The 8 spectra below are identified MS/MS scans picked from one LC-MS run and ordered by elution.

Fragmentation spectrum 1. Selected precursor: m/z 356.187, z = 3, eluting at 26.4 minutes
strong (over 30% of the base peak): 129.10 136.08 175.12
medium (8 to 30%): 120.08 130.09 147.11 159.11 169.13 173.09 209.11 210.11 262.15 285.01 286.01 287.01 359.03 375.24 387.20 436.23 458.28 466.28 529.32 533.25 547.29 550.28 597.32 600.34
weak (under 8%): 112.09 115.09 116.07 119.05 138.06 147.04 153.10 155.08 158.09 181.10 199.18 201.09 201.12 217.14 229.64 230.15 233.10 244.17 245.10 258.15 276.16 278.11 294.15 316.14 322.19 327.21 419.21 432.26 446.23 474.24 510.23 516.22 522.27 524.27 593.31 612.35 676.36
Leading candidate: KTPM[+15.9949]AM[+15.9949]LSR
Assignment confidence: firm, 99%
Neutral mass: 1065.539 Da
Residues the ladder does not order: K1-T2
Assignments: 175.12 y1 | 262.15 y2 | 375.24 y3 | 522.27 y4 | 593.31 y5 | 419.21 y7^2 | 230.15 b2 | 327.21 b3 | 474.24 b4 | 158.09 y1-NH3 | 458.28 y4-CH4SO | 529.32 y5-CH4SO | 387.20 y7-CH4SO^2 | 112.09 Imm-R-NH3

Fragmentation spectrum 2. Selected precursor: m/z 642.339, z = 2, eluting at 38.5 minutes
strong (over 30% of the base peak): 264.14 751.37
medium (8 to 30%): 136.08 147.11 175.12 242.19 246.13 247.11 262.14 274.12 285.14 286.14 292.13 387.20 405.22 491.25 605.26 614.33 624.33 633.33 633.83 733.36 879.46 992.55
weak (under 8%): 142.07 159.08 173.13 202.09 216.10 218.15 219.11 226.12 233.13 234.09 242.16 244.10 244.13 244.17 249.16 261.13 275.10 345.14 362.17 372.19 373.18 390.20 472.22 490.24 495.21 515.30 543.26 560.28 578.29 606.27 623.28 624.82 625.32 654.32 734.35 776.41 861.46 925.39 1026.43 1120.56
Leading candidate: QYLKPYTQDK
Assignment confidence: firm, 99%
Neutral mass: 1282.663 Da
Residues the ladder does not order: Q1-Y2
Assignments: 147.11 y1 | 262.14 y2 | 390.20 y3 | 491.25 y4 | 654.32 y5 | 751.37 y6 | 879.46 y7 | 992.55 y8 | 292.13 b2 | 405.22 b3 | 244.13 y2-H2O | 372.19 y3-H2O | 373.18 y3-NH3 | 733.36 y6-H2O | 861.46 y7-H2O | 274.12 b2-H2O | 275.10 b2-NH3 | 387.20 b3-H2O | 515.30 b4-H2O | 560.28 b9-H2O^2 | 264.14 a2 | 633.33 precursor-H2O^2 | 633.83 precursor-NH3^2 | 233.13 int. PY-CO | 242.19 int. LK | 261.13 int. PY | 345.14 int. TQD | 362.17 int. PYT | 605.26 int. PYTQD | 136.08 Imm-Y

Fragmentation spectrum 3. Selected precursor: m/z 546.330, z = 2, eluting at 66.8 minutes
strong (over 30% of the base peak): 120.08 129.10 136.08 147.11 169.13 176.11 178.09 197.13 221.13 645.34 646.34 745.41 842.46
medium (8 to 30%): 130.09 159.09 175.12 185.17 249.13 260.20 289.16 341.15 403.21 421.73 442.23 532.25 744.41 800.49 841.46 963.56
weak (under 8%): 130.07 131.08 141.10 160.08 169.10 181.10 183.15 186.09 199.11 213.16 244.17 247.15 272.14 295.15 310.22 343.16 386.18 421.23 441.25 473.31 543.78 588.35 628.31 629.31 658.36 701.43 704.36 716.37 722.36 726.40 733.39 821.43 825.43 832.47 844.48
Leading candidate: KYVLDNVLK
Assignment confidence: good, 90%
Neutral mass: 1090.645 Da
Residues the ladder does not order: L4-D5
Assignments: 147.11 y1 | 260.20 y2 | 473.31 y4 | 701.43 y6 | 800.49 y7 | 963.56 y8 | 733.39 b6 | 832.47 b7 | 129.10 y1-H2O | 130.09 y1-NH3 | 716.37 b6-NH3 | 136.08 Imm-Y

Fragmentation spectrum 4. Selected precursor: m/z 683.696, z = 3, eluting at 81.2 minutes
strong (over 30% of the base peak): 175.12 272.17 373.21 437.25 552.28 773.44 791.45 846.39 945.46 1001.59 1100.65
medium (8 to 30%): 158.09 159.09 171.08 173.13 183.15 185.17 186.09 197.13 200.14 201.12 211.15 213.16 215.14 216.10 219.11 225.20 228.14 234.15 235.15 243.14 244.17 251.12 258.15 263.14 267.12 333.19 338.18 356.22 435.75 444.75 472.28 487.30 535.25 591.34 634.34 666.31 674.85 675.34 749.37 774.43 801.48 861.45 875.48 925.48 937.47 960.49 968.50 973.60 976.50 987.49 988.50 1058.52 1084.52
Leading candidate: ISQNTRPYINIDSALESK
Assignment confidence: good, 90%
Neutral mass: 2048.066 Da
Residues the ladder does not order: Q3-R6, P7-Y8, N10-I11, S13-E16, S17-K18
Assignments: 234.15 y2 | 634.34 y6 | 749.37 y7 | 976.50 y9 | 675.34 y12^2 | 968.50 y17^2 | 201.12 b2 | 960.49 b8 | 173.13 a2

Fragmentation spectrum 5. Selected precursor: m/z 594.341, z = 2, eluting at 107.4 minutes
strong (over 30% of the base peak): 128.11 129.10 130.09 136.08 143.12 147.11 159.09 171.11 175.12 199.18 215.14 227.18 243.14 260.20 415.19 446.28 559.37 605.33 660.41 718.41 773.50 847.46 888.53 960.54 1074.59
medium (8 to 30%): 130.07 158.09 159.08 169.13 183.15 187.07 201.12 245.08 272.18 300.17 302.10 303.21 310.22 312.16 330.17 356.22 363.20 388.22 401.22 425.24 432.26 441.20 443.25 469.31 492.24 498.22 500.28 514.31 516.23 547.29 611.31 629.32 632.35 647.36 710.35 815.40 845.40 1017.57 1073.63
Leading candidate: LGEDITLWIK
Assignment confidence: firm, 99%
Neutral mass: 1186.667 Da
Residues the ladder does not order: none
Assignments: 147.11 y1 | 260.20 y2 | 446.28 y3 | 559.37 y4 | 660.41 y5 | 773.50 y6 | 888.53 y7 | 1017.57 y8 | 1074.59 y9 | 171.11 b2 | 415.19 b4 | 629.32 b6 | 129.10 y1-H2O | 130.09 y1-NH3 | 500.28 y8-H2O^2 | 611.31 b6-H2O | 143.12 a2 | 302.10 int. GED | 312.16 int. DIT-H2O | 330.17 int. DIT | 401.22 int. TLW | 443.25 int. DITL | 514.31 int. ITLW | 159.09 Imm-W

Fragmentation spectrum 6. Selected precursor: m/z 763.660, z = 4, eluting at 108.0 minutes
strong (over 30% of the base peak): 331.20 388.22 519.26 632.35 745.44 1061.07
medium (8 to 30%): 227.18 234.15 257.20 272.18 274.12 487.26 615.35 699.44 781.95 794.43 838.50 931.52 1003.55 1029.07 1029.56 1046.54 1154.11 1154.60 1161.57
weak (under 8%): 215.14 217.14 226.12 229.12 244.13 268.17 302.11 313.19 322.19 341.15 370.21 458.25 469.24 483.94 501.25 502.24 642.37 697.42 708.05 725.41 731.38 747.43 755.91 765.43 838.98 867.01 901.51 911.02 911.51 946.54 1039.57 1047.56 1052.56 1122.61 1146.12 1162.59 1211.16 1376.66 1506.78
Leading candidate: DDKKKPVALLM[+15.9949]HGLLGSADDWLLMGPSK
Assignment confidence: firm, 99%
Neutral mass: 3050.611 Da
Residues the ladder does not order: D1-K4, P6-G13, S17-A18, S27-K28
Assignments: 234.15 y2 | 331.20 y3 | 388.22 y4 | 519.26 y5 | 632.35 y6 | 745.44 y7 | 931.52 y8 | 1046.54 y9 | 1161.57 y10 | 1376.66 y13 | 487.26 b4 | 244.13 b4^2 | 615.35 b5 | 725.41 b13^2 | 483.94 b13^3 | 781.95 b14^2 | 838.50 b15^2 | 867.01 b16^2 | 1003.55 b19^2 | 1061.07 b20^2 | 1154.11 b21^2 | 313.19 y3-H2O | 370.21 y4-H2O | 501.25 y5-H2O | 502.24 y5-NH3 | 341.15 b3-H2O | 469.24 b4-H2O | 901.51 b17-H2O^2 | 1052.56 b20-NH3^2 | 227.18 int. LL | 257.20 int. KK | 268.17 int. PVA

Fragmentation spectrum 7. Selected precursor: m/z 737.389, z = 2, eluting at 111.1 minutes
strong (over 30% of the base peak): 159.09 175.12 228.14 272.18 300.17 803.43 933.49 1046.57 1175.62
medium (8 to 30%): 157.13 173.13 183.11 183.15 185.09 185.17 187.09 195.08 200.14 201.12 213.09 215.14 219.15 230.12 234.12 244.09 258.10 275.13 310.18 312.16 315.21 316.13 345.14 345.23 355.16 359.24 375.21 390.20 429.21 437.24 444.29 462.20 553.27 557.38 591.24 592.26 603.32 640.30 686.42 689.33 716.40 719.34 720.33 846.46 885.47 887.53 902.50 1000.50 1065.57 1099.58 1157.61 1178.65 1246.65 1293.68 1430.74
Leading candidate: INFVEIDSFVYK
Assignment confidence: good, 90%
Neutral mass: 1472.763 Da
Residues the ladder does not order: I1-N2, D7-V10, Y11-K12
Assignments: 310.18 y2 | 1000.50 y8 | 1099.58 y9 | 1246.65 y10 | 228.14 b2 | 375.21 b3 | 603.32 b5 | 716.40 b6 | 200.14 a2
Looks chimeric with: TQDPPIEHDLYVSLEDIAR (3+, m/z 737.71): 175.12 y1 | 230.12 b2 | 345.14 b3 | 359.24 y3 | 803.43 y7 | 902.50 y8 | 1065.57 y9 | 1178.65 y10 | 1293.68 y11 | 1430.74 y12

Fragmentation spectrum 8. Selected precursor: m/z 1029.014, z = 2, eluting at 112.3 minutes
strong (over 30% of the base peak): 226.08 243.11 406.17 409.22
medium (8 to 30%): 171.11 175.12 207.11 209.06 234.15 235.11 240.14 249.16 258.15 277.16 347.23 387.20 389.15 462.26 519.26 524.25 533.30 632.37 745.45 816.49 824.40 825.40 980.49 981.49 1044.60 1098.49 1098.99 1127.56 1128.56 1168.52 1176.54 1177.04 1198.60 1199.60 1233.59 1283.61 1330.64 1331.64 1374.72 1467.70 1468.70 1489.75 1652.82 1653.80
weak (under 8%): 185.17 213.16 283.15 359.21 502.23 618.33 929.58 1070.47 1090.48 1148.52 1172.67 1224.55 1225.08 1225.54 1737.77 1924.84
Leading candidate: AVSFYDSDQDLALVADLSK
Assignment confidence: firm, 99%
Neutral mass: 2056.013 Da
Residues the ladder does not order: A1-V2, S7-D8, S18-K19
Assignments: 234.15 y2 | 347.23 y3 | 462.26 y4 | 533.30 y5 | 632.37 y6 | 745.45 y7 | 816.49 y8 | 929.58 y9 | 1044.60 y10 | 1172.67 y11 | 1374.72 y13 | 1489.75 y14 | 1652.82 y15 | 171.11 b2 | 258.15 b3 | 240.14 b3-H2O | 387.20 b4-H2O

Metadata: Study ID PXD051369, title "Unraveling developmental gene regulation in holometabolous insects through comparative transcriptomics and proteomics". The sample derives from Bombyx mori. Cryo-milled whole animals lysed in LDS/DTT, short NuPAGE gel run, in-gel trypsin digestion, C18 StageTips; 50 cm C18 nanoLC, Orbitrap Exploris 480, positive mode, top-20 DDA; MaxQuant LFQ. The sample: material: whole animal; time: egg, freshly laid (white); stage: egg. The digestion used trypsin. Instrument: Orbitrap Exploris 480; fragmentation: HCD.